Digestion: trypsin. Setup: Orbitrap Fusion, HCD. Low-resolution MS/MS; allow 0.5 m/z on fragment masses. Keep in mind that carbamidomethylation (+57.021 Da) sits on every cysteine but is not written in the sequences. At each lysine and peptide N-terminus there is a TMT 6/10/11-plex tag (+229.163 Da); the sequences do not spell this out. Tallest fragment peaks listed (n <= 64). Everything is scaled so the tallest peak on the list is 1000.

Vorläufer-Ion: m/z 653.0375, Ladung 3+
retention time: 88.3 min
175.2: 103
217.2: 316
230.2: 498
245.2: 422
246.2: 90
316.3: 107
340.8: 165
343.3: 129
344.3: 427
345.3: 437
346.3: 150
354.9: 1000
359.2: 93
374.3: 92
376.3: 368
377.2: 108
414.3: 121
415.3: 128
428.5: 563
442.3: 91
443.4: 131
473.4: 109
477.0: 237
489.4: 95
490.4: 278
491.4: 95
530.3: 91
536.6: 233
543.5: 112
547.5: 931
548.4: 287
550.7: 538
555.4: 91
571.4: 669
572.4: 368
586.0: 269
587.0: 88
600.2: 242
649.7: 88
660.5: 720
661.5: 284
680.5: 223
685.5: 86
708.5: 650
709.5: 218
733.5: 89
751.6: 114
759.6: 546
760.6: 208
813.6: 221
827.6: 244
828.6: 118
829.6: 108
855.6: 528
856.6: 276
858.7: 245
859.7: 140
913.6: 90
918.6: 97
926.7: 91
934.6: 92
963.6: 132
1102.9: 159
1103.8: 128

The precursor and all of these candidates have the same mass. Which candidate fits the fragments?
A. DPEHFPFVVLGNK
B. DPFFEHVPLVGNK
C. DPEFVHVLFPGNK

The answer is DPEHFPFVVLGNK, option A.

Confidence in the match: 0.99
Assigned peaks: 376.3 -> y1 +K | 490.4 -> y2 +N | 547.5 -> y3 +G | 660.5 -> y4 +L | 759.6 -> y5 +V | 858.7 -> y6 +V | 1102.9 -> y8 +PF | 345.3 -> b1 +D | 442.3 -> b2 +P | 571.4 -> b3 +E | 708.5 -> b4 +H | 354.9 -> b4 2+ | 855.6 -> b5 +F | 428.5 -> b5 2+ | 477.0 -> b6 2+ +P | 550.7 -> b7 2+ +F | 600.2 -> b8 2+ +V | 649.7 -> b9 2+ +V | 473.4 -> y2-NH3 | 934.6 -> b6-H2O | 414.3 -> a2 | 377.2 -> y1 iso1 | 491.4 -> y2 iso1 | 548.4 -> y3 iso1 | 661.5 -> y4 iso1 | 709.5 -> b4 iso1 | 760.6 -> y5 iso1 | 856.6 -> b5 iso1 | 859.7 -> y6 iso1 | 1103.8 -> y8 iso1